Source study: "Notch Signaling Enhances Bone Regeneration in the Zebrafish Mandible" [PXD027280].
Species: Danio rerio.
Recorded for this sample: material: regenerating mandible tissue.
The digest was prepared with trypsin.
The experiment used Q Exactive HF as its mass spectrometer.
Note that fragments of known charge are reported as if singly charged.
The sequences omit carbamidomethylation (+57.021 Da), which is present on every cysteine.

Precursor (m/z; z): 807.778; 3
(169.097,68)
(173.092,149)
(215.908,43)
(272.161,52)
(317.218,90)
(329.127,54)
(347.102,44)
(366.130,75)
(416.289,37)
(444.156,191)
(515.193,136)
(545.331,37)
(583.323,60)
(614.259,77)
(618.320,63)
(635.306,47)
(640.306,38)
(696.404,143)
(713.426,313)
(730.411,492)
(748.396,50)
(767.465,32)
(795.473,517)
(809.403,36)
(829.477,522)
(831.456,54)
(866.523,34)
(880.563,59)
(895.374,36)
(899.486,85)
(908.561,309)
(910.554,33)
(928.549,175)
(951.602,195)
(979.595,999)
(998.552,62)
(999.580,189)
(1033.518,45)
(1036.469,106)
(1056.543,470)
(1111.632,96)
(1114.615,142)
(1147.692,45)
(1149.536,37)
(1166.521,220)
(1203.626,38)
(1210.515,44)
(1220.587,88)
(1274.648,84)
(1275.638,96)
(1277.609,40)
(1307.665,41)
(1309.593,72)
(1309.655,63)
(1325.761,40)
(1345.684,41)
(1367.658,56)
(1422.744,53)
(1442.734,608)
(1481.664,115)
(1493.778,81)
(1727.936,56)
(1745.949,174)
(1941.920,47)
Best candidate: LRTPDLVLAPACDAVVGQEVAVK
Certainty: 0.99
Modifications: only the fixed ones | Chemical formula: C106H181N29O33S | Monoisotopic mass: 2420.3097 Da | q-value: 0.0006 | Taxon: Danio rerio | Precursor neutral mass: 2420.312 Da | Order taken from the database: L1-D5, G17-Q18, A21-K23
Peak identities:
169.097 → int(AP)
317.218 → y3
329.127 → int(PAC)
347.102 → int(ACD)
416.289 → y4
444.156 → int(PACD)
515.193 → int(PACDA)
545.331 → y5
583.323 → b5
614.259 → int(PACDAV)
696.404 → b6
730.411 → y7
795.473 → b7
829.477 → y8
880.563 → a8
908.561 → b8
928.549 → y9
951.602 → a9
979.595 → b9
999.580 → y10
1114.615 → y11
1147.692 → b11
1274.648 → y12
1345.684 → y13
1422.744 → b13
1442.734 → y14
1493.778 → b14